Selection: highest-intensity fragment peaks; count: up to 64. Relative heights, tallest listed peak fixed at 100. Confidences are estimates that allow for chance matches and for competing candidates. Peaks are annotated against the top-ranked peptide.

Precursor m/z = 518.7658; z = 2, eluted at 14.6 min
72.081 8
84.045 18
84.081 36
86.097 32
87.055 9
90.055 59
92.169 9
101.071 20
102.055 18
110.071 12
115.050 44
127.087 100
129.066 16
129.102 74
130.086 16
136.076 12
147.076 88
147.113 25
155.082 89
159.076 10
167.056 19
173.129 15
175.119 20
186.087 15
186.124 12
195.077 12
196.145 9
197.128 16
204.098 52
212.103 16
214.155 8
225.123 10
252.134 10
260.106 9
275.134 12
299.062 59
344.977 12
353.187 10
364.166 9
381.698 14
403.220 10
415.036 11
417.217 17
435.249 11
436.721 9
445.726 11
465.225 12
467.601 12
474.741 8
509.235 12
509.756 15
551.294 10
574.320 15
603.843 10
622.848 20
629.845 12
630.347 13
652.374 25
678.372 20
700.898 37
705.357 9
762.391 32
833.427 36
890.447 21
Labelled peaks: 90.055 y1 +A | 147.076 y2 +G | 204.098 y3 +G | 275.134 y4 +A | 186.124 b2 +KG | 551.294 b7 | 353.187 b9(2+) +PG | 762.391 b10 +G | 381.698 b10(2+) | 833.427 b11 +A | 417.217 b11(2+) | 890.447 b12 +G | 445.726 b12(2+) | 129.066 y2-18 | 186.087 y3-18 | 436.721 b12-18(2+) | 509.756 prec-18(2+) | 212.103 int. GPG | 252.134 int. PGP | 84.081 K-17 immonium
Possible peptides:
1. KGPGPGGPGGAGGA (confidence 0.99)
Mods: none; Chemical formula: C43H69N15O15; Backbone bonds with an ion: 7 of 13; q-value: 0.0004; Protein match: Neurogranin (Nrgn, P60761); Location: 54-67; Observed mass: 1035.517 Da; Termini: one end was not made by the enzyme; Order taken from the database: K1-G2, P3-G7, P8-G9

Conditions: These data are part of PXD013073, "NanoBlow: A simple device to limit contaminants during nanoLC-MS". The sample was taken from Mus musculus. The digest was prepared with trypsin. Acquisition: HCD on Q Exactive.